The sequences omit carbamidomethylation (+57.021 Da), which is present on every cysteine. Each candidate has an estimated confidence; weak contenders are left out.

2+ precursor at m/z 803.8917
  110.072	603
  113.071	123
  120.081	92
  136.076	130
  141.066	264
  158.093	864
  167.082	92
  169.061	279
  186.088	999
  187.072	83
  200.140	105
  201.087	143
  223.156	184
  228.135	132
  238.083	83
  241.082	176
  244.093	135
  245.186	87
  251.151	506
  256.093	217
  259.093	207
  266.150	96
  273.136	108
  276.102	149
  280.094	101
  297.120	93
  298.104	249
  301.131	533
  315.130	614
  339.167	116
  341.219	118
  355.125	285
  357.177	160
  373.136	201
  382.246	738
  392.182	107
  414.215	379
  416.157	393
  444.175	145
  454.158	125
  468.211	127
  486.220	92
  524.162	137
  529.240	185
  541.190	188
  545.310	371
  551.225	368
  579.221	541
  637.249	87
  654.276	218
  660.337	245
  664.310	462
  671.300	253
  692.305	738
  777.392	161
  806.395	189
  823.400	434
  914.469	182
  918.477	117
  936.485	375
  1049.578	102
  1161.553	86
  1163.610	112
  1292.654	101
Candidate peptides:
#1 NAEENLIYDYHLI, high, 99%
Molecular formula: C73H107N17O24 | Calculated monoisotopic mass: 1605.7675 Da | Precursor error: +0.8 ppm | Explained intensity: 75% | Cleavages seen: 10 of 12 | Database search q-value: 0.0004 | Precursor neutral mass: 1605.769 Da | Specificity: one end was not made by the enzyme
What each peak is:
245.186,y2
382.246,y3
545.310,y4
660.337,y5
823.400,y6
936.485,y7
1049.578,y8
1163.610,y9
1292.654,y10
186.088,b2
315.130,b3
444.175,b4
671.300,b6
918.477,y7-H2O
169.061,b2-NH3
297.120,b3-H2O
298.104,b3-NH3
541.190,b5-NH3
654.276,b6-NH3
158.093,a2
200.140,int(NL-CO)
201.087,int(AE)
223.156,int(HL-CO)
228.135,int(NL)
241.082,int(EE-H2O)
244.093,int(EN)
251.151,int(HL)
259.093,int(EE)
273.136,int(YH-CO)
301.131,int(YH)
339.167,int(ENL-H2O)
341.219,int(NLI)
355.125,int(EEN-H2O)
357.177,int(ENL)
373.136,int(EEN)
392.182,int(IYD)
414.215,int(YHL)
416.157,int(DYH)
486.220,int(EENL)
529.240,int(DYHL)
579.221,int(YDYH)
110.072,H immonium
136.076,Y immonium

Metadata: The biological material was derived from Homo sapiens. Sample details: material: sputum. Digestion was done with trypsin. The measurements were made on Q Exactive HF.